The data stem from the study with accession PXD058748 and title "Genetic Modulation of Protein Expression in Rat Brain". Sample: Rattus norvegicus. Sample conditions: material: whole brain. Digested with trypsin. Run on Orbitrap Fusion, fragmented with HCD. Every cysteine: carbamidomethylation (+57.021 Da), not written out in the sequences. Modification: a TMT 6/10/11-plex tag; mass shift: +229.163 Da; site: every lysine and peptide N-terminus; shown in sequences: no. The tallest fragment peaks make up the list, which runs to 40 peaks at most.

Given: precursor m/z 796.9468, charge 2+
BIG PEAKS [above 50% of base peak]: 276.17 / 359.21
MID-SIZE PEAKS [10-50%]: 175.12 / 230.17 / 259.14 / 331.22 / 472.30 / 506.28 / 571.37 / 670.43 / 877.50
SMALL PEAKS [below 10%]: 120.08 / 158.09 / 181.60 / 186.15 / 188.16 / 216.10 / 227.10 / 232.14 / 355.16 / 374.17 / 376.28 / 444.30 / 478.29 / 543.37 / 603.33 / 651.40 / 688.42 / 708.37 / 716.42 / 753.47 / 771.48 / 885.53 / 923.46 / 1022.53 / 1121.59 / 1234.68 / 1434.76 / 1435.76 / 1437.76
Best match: ELVVTNLGFDTR 0.99
Mods: only the fixed ones | Elemental formula: C68[13C]4H118N17[15N]O22 | Calculated monoisotopic mass: 1591.8773 Da | Precursor error: +1.1 ppm | Bonds covered: 8 of 11 | Organism: Rattus norvegicus | Stretches of unproven order: L7-D10
Marked peaks:
276.17  y2+
359.21  b1+
230.17  whole tag
472.30  b2+
571.37  b3+
331.22  a1+
175.12  y1+
670.43  b4+
259.14  y2-NH3+
1234.68  y11+
444.30  a2+
120.08  imm F
771.48  b5+
885.53  b6+
158.09  y1-NH3+
543.37  a3+
1022.53  y9+
923.46  y8+
1121.59  y10+
374.17  y3-NH3+
753.47  b5-H2O+
216.10  int(TN)
708.37  y6+